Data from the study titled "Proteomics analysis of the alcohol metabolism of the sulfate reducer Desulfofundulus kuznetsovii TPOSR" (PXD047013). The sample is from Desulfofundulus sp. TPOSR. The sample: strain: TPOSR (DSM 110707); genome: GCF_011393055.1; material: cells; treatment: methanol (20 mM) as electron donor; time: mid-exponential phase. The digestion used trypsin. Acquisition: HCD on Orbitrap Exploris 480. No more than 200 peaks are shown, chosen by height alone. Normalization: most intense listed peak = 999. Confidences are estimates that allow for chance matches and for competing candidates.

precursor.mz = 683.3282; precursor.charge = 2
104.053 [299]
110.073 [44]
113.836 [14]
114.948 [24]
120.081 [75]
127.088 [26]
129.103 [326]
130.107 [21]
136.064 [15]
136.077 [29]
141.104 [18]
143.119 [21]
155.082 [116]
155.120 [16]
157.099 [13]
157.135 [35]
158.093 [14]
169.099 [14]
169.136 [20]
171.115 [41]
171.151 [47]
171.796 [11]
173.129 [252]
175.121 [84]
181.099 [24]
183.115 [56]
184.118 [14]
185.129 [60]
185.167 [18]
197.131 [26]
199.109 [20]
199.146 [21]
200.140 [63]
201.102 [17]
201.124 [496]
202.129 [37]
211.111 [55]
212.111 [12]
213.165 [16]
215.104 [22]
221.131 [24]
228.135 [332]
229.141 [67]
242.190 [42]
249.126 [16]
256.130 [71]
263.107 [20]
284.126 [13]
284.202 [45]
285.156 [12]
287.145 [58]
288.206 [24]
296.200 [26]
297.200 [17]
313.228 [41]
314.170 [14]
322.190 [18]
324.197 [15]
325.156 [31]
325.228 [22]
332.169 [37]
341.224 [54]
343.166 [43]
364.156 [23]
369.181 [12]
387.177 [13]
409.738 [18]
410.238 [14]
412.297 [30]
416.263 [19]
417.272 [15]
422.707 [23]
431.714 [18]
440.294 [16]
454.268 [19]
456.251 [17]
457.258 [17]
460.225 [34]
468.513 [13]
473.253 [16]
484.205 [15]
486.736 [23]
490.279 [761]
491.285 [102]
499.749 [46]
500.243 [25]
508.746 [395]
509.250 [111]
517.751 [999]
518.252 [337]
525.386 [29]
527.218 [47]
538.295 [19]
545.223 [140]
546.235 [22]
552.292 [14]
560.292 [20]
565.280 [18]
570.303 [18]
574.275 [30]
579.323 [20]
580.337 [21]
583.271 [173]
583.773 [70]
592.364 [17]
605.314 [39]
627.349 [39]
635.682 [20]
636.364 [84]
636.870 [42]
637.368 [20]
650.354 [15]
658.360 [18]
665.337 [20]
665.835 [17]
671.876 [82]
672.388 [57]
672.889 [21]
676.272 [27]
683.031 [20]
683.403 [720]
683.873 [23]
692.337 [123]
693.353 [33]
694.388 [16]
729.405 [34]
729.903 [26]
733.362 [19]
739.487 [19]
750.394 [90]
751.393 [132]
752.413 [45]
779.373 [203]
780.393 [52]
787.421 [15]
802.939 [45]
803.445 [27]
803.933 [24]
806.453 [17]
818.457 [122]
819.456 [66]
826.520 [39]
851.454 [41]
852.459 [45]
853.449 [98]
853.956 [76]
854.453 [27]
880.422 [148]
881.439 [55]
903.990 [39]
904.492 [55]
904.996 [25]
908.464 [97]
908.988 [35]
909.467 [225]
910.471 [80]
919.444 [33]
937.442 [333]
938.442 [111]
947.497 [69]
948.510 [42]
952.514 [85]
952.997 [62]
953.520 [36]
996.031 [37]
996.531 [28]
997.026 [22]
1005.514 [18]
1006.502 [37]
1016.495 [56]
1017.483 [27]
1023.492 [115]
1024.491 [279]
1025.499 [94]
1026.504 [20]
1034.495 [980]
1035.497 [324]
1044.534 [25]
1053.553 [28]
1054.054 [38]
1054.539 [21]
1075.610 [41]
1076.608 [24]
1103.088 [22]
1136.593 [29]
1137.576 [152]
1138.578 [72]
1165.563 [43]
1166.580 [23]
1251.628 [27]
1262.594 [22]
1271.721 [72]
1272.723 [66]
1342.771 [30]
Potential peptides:
  SLMPGTSSDPAFR | 99%
Modifications: none; Formula: C58H92N16O20S; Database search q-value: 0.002; Protein match: Formate--tetrahydrofolate ligase (fhs, A0A1M6DXT7); Residues: 559-571; Neutral mass: 1364.642 Da; Specificity: one end was not made by the enzyme; Residues the ladder does not order: S1-L2, S8-D9, P10-A11
Ions assigned: 175.121 [y1]; 322.190 [y2]; 490.279 [y4]; 692.337 [y6]; 779.373 [y7]; 880.422 [y8]; 937.442 [y9]; 1034.495 [y10]; 517.751 [y10^2]; 583.271 [y11^2]; 201.124 [b2]; 332.169 [b3]; 158.093 [y1-NH3]; 473.253 [y4-NH3]; 508.746 [y10-H2O^2]; 183.115 [b2-H2O]; 173.129 [a2]; 127.088 [int. PG-CO]; 141.104 [int. PA-CO]; 155.082 [int. PG]; 169.099 [int. PA]; 256.130 [int. PGT]; 284.126 [int. DPA]; 545.223 [int. PGTSSD]; 104.053 [immonium M]; 120.081 [immonium F]; 184.118 [b2-H2O 13C]; 202.129 [b2 13C]; 491.285 [y4 13C]; 509.250 [y10-H2O^2 13C]; 518.252 [y10^2 13C]; 583.773 [y11^2 13C]; 938.442 [y9 13C]; 1035.497 [y10 13C]